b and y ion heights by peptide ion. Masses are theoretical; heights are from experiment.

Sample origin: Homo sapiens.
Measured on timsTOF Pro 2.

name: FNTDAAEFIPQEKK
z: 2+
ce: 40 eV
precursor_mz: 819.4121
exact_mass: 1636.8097
mz: [262.1186,363.1663,532.3090,549.2303,629.3617,742.4457,889.5142,896.3785,1009.4625,1018.5568,1089.5939,1160.6310,1376.7056]
h: [100,49,41,34,61,22,31,44,8,59,18,34,40]
assignment: ["b2","b3","y4","b5","y5","y6","y7","b8","b9","y8","y9","y10","y12"]

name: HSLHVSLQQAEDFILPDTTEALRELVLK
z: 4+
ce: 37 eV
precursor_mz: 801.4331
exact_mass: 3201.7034
mz: [260.1969,451.7458,515.7751,551.2936,574.3096,636.8797,673.3284,742.9196,746.8626,774.4257,799.4616,856.0037,859.9467,902.4843,929.5378,987.0513,1030.5428,1051.5726,1067.0342,1087.0912,1345.6495,1484.8319]
h: [52,76,88,51,54,67,97,84,100,71,67,69,59,61,71,56,41,61,65,55,41,7]
assignment: ["y2","b8++","b9++","b10++","b5","y11++","b12++","y13++","b13++","b7","y14++","y15++","b15++","b8","y16++","y17++","b9","y18++","b19++","y19++","b12","y13"]

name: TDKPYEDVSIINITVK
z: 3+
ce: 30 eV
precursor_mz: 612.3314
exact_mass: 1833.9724
mz: [345.1768,347.2289,400.7657,425.1849,444.2816,460.3130,474.7191,518.2351,574.3559,605.2930,687.4399,734.3356,800.5240,849.3625,887.5560,948.4309,1035.4629,1148.5470]
h: [24,49,53,82,49,59,34,48,43,56,68,25,20,100,92,25,23,21]
assignment: ["b3","y3","y7++","b7++","y8++","y4","b8++","b9++","y5","b5","y6","b6","y7","b7","y8","b8","b9","b10"]

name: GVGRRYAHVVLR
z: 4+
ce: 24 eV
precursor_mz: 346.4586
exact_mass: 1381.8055
mz: [263.6641,288.2030,380.7143,387.2714,449.2437,486.3398,526.3209,623.3987,760.4213]
h: [73,49,79,100,5,52,77,70,37]
assignment: ["b5++","y2","b7++","y3","b8++","y4","b5","y5","b7"]

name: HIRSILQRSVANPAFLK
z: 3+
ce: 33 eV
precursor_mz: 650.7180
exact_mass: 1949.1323
mz: [260.1969,407.2653,546.3253,575.3552,607.3674,631.3780,688.3995,689.3981,736.9258,772.4444,772.4514,845.9786,850.5020,859.5036,902.5207,946.5356]
h: [48,37,36,34,46,47,47,52,33,56,69,97,69,26,100,15]
assignment: ["y2","y3","b9++","y5","b5","b11++","b12++","y6","b13++","b14++","y14++","b15++","y15++","y8","b16++","y9"]

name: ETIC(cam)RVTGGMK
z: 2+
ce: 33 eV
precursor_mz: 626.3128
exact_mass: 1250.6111
mz: [231.0975,278.1533,392.1962,493.2439,592.3123,660.3134,748.4134,759.3818,860.4294,908.4441,917.4509,974.4724,1021.5281,1105.5129,1122.5758]
h: [97,62,100,45,46,92,48,35,70,84,53,86,25,60,39]
assignment: ["b2","y2","y4","y5","y6","b5","y7","b6","b7","y8","b8","b9","y9","b10","y10"]

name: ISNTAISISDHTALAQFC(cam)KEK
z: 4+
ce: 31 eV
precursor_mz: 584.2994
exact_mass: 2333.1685
mz: [404.2504,416.2140,420.2076,564.2810,600.3351,666.8401,711.3494,724.3536,748.3912,767.8696,800.4512,824.4116,867.9276,910.4451,924.4697,959.9882,1010.5120,1023.5292,1094.5388,1094.5663,1195.6140,1240.6168,1332.6729,1534.7318]
h: [35,23,51,79,34,63,26,24,41,31,26,14,41,42,34,100,49,57,17,27,53,3,15,16]
assignment: ["y3","b4","y6++","y4","b6","y11++","y5","y12++","b15++","y13++","b8","y14++","y15++","y7","y16++","y17++","y18++","y8","b20++","y9","y10","b12","y11","y13"]

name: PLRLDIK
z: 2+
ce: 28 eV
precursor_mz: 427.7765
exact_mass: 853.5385
mz: [260.1969,367.2452,480.3293,488.3079,595.3562,644.4090,708.4403,757.4930]
h: [43,23,14,24,100,36,23,19]
assignment: ["y2","b3","b4","y4","b5","y5","b6","y6"]

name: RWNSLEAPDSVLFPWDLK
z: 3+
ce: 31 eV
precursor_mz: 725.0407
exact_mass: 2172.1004
mz: [329.6816,375.2238,393.6983,403.2158,429.2169,457.2306,459.7578,477.7432,509.2920,535.2567,544.2626,552.8080,561.3031,578.7727,628.3069,657.3467,658.3559,658.8479,684.8489,694.3665,758.8878,786.3893,805.4243,857.4265,918.5084,1014.0047,1017.5768,1069.5061,1104.6088,1156.5382,1219.6357,1255.6066,1316.6885,1368.6907]
h: [7,38,30,49,37,30,36,41,45,54,44,50,38,54,38,24,100,49,33,54,37,65,50,33,45,17,12,16,31,8,23,31,31,13]
assignment: ["y5++","y3","b6++","y6++","b7++","b3","y7++","b8++","y8++","b9++","b4","y9++","y4","b10++","b11++","b5","y5","y11++","b12++","y12++","y13++","b6","y6","b7","y7","b17++","y8","b9","y9","b10","y10","b11","y11","b12"]

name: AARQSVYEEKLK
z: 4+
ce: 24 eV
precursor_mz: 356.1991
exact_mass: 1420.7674
mz: [260.1969,299.1826,388.2918,388.7061,405.2238,427.2412,498.2740,514.2732,517.3344,613.3416,646.3770,809.4404]
h: [99,45,100,69,31,78,31,93,94,42,25,84]
assignment: ["y2","b3","y3","b7++","y6++","b4","y8++","b5","y4","b6","y5","y6"]

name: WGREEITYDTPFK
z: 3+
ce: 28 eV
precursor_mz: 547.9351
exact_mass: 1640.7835
mz: [329.6508,385.6896,391.2340,400.2092,436.7167,492.2816,529.2518,607.3086,658.2944,728.3594,748.3463,770.3719,771.3784,871.4196,872.4261,984.5037,1113.5463]
h: [21,80,99,36,52,41,34,90,38,97,51,64,100,52,45,23,24]
assignment: ["b5++","y6++","y3","b3","b7++","y4","b4","y5","b5","y12++","b12++","y6","b6","y7","b7","y8","y9"]

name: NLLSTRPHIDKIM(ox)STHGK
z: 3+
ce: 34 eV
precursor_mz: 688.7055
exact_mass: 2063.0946
mz: [341.2183,690.3586,789.3923,811.9378,862.4490,862.4616,917.4873,918.9911,919.5108,959.5018]
h: [65,61,66,70,73,51,43,100,55,44]
assignment: ["b3","y12++","y7","b14++","y15++","b15++","y8","y16++","b8","b17++"]

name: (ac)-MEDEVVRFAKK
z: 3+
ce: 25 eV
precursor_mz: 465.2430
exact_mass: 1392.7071
mz: [275.2078,346.2449,374.7451,418.1279,424.2793,488.8005,493.3133,546.3140,610.8353,649.4144,748.4828,847.5512,976.5938]
h: [10,8,9,7,11,19,6,12,100,8,10,1,5]
assignment: ["y2","y3","y6++","b3","y7++","y8++","y4","y9++","y10++","y5","y6","y7","y8"]